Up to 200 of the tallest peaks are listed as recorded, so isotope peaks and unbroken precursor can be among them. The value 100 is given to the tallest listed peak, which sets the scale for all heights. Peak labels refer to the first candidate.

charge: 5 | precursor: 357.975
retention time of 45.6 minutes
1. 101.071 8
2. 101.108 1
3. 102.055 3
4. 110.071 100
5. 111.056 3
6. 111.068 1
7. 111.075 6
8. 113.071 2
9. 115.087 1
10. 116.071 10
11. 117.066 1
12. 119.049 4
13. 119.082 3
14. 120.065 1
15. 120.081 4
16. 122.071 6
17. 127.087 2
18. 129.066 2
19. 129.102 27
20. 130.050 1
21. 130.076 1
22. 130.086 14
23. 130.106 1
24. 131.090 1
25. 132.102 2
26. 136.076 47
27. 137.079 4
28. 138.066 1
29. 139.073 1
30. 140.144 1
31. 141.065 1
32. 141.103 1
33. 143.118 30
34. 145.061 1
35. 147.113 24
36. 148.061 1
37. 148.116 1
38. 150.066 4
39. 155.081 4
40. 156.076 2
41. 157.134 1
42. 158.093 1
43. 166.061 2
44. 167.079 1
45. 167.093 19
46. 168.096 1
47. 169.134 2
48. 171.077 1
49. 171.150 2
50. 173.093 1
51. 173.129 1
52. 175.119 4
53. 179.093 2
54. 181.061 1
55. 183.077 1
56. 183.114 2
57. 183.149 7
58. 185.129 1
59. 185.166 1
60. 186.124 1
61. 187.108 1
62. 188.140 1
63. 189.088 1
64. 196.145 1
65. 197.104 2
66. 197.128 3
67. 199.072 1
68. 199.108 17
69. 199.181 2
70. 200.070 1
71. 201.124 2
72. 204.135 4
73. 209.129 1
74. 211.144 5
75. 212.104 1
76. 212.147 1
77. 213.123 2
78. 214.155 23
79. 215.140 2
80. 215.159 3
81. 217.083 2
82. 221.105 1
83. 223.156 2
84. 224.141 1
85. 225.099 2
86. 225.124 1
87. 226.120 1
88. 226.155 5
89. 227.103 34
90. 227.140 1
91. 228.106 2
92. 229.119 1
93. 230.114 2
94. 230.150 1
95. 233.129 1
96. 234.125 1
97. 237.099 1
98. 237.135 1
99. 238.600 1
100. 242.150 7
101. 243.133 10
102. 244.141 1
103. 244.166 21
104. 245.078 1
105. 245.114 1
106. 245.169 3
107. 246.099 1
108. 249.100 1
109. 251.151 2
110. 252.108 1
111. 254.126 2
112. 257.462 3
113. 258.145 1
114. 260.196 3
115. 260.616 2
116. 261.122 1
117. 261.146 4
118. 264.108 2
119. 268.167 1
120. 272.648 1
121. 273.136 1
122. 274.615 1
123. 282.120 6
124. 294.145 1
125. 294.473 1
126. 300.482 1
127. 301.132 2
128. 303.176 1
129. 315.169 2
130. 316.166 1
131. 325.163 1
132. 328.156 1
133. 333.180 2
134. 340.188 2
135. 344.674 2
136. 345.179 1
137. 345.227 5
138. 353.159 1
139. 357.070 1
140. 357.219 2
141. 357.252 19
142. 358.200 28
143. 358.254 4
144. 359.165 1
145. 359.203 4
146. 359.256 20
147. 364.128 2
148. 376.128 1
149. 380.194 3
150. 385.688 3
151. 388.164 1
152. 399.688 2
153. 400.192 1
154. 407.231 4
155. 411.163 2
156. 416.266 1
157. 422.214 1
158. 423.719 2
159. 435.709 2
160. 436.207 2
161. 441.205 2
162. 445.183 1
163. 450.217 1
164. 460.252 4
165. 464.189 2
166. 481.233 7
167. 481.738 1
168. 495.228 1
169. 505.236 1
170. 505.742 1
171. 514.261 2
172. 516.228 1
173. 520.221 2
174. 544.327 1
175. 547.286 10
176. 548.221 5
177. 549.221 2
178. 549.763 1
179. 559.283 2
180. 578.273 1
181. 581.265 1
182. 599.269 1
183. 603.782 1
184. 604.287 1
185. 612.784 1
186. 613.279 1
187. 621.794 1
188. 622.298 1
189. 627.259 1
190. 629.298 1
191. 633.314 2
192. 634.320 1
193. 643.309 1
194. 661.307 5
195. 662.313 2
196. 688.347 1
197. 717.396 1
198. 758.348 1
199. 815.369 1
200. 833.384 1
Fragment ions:
110.071,imm H
136.076,imm Y
129.102,y1-H2O
147.113,y1
244.166,y2
167.093,a1
130.086,y1-NH3
101.071,imm Q
282.120,b2
111.075,imm H isotope
548.221,b4
226.155,y2-H2O
661.307,b5
407.231,y3
137.079,imm Y isotope
102.055,imm E
245.169,y2 isotope
380.194,y7^2
411.163,b3
633.314,a5
399.688,b6^2
264.108,b2-H2O
441.205,b7-H2O^2
435.709,y8-NH3^2
251.151,int(HI)
129.066,int(AG)
254.126,a2
223.156,int(HI-CO)
549.221,b4 isotope
344.674,y6^2
225.099,int(SH)
436.207,y8-NH3^2 isotope
197.104,int(SH-CO)
662.313,b5 isotope
217.083,int(SE)
301.132,int(HY)
230.114,int(TQ)
148.116,y1 isotope
117.066,int(GS-CO)
688.347,y6
168.096,a1 isotope
274.615,b4^2
221.105,b5^3
233.129,int(YP-CO)
272.648,y4^2
101.108,imm K
345.179,y6^2 isotope
578.273,b10^2
273.136,int(HY-CO)
261.122,int(YP)
227.140,y2-NH3
316.166,y5^2
212.104,int(TQ-H2O)
612.784,b11-H2O^2
131.090,y1-NH3 isotope
445.183,int(GSHY)
505.236,b8-H2O^2
622.298,b11^2 isotope
388.164,int(SHY)
450.217,b7^2
199.072,int(SE-H2O)
189.088,int(SE-CO)
621.794,b11^2
505.742,b8-H2O^2 isotope
634.320,a5 isotope
145.061,int(GS)
400.192,b6^2 isotope
549.763,b9^2
353.159,int(AGSH)
Hits:
- [Carbamidomethyl]-HSEHIHTQAGSHYPK | uncertain, 50%
- H[Carbamidomethyl]SEHIHTQAGSHYPK | outside chance, 20%
Positional isomers that this scan does not fully resolve.

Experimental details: The sample was obtained from Homo sapiens. Conditions of this sample: material: skin stratum corneum (tape strip); clinical group: normal skin. The digest was prepared with trypsin. Peptides were fragmented with HCD and the spectra were recorded on Q Exactive.